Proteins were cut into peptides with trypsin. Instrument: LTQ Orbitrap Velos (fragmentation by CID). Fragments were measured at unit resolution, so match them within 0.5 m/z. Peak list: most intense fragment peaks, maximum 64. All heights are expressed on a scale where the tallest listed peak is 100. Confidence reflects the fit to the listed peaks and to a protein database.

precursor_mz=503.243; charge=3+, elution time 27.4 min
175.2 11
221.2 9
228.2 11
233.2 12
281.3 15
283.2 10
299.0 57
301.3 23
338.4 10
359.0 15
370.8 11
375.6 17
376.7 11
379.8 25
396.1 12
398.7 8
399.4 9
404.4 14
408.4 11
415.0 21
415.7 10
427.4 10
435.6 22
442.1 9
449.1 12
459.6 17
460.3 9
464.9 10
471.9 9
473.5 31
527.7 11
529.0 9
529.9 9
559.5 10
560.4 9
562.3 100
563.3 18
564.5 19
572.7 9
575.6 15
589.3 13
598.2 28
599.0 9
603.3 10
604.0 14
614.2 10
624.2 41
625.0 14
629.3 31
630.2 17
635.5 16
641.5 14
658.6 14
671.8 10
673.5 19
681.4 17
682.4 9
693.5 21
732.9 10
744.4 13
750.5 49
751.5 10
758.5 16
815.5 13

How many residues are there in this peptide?
Residues: 16.

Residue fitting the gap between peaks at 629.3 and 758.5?
The interval measures 129.2 and matches glutamate (E), residue mass 129.0.

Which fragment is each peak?
404.4,y4
562.3,y6 +AS
693.5,y7 +M
750.5,y8 +G
629.3,b7
758.5,b8 +E
379.8,b8^2
815.5,b9 +G
408.4,b9^2
681.4,b15^2
563.3,y6 13C
751.5,y8 13C

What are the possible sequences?
SGGRGDVEGMASSAVK
Confidence: 99%

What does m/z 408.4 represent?
m/z 408.4 is due to b9^2, that is, the first 9 residues (SGGRGDVEG), charge 2+.